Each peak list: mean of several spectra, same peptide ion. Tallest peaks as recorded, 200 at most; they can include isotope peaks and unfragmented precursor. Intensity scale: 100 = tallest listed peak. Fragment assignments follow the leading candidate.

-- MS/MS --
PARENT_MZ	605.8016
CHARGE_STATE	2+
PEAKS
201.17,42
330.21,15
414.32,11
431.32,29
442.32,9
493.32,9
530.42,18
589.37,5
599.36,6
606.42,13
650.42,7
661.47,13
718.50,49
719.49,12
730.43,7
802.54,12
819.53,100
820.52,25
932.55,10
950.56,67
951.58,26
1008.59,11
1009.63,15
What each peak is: 431.32 (y4), 530.42 (y5), 661.47 (y6), 718.50 (y7), 819.53 (y8), 950.56 (y9), 493.32 (b4), 414.32 (y4-NH3), 802.54 (y8-NH3), 932.55 (y9-H2O), 719.49 (y7 13C), 820.52 (y8 13C), 951.58 (y9 13C)
Ranking:
1. YPMTGMVLNGK	99%
Matched intensity: 74%
Residues whose order the peaks leave open: Y1-P2, L8-K11

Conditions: Material from Zea mays was analysed. Note that fragmentation was by HCD. Fragment masses are of low resolution, good to about 0.5 m/z.